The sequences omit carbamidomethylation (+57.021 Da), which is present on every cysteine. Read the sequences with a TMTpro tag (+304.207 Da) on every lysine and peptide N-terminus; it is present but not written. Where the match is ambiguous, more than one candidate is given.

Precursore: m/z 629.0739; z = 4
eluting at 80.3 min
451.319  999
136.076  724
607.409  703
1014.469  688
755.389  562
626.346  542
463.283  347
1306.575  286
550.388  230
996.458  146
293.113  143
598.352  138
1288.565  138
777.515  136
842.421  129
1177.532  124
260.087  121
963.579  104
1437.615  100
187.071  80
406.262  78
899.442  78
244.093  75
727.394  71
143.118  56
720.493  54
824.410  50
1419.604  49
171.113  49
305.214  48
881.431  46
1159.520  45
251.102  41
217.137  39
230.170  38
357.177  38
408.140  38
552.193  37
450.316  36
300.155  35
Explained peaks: 136.076 Y immonium, 143.118 int(LG-CO), 171.113 int(LG), 187.071 int(GE), 244.093 int(GEG), 260.087 int(SGD), 293.113 int(YE), 300.155 int(LGE), 305.214 whole tag, 357.177 int(LGEG), 406.262 b1, 408.140 int(DYE), 451.319 y1, 463.283 b2, 550.388 y2, 598.352 a3, 607.409 y3, 626.346 b3, 720.493 y4, 727.394 a4, 755.389 b4, 777.515 y5, 824.410 b5-H2O, 842.421 b5, 881.431 b6-H2O, 899.442 b6, 963.579 y7, 996.458 b7-H2O, 1014.469 b7, 1159.520 b8-H2O, 1177.532 b8, 1288.565 b9-H2O, 1306.575 b9, 1419.604 b10-H2O, 1437.615 b10
Proposed peptide: TGYESGDYEMLGEGLGVK (99%)
Formula: C98[13C]14H175N21[15N]4O37S
Precursor error: +0.5 ppm
Bonds covered: 16 of 17
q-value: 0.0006
Taxon: Rattus norvegicus
Order not fixed by the main ion series: G12-E13

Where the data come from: The sample originates from Rattus norvegicus. Proteolysis: trypsin. What were the spectra measured on? Q Exactive HF.